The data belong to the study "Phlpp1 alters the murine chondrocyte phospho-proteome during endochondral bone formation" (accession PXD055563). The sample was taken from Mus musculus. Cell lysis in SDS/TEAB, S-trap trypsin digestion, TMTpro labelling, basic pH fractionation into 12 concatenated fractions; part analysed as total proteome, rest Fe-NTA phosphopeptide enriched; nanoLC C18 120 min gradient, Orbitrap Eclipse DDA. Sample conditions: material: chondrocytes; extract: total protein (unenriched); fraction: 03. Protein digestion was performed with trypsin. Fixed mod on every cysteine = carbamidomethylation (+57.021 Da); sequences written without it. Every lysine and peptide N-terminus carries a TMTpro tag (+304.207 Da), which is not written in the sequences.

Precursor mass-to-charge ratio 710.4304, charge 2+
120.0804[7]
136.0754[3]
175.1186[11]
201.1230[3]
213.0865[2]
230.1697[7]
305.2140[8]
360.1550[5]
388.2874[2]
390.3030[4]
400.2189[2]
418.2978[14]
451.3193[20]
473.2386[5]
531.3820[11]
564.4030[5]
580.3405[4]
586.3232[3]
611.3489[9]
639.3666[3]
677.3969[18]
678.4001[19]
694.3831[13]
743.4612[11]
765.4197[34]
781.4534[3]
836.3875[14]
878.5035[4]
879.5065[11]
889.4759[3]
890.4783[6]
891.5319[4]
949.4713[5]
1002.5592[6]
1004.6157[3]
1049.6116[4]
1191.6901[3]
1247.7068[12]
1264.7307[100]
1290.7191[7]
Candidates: {"LLPDFLLER": "confident"}
Precursor error: +0.3 ppm
Intensity explained: 27%
Bond coverage: 4 of 8
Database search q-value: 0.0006
Order taken from the database: P3-D4, F5-E8
Ion assignments:
175.1186 y_1
677.3969 y_5
889.4759 y_7
1002.5592 y_8
418.2978 b_1
531.3820 b_2
743.4612 b_4
400.2189 y_3-NH3
390.3030 a_1
360.1550 int. PDF
473.2386 int. LPDF
586.3232 int. PDFLL
120.0804 immonium F
305.2140 cleaved tag
Another precursor seems to contribute: FGANAILGVSLAVCK, charge 3, m/z 710.09; its peaks: y_1 451.3193, b_3 580.3405, y_2 611.3489, b_4 694.3831, b_5 765.4197, y_4 781.4534, b_6 878.5035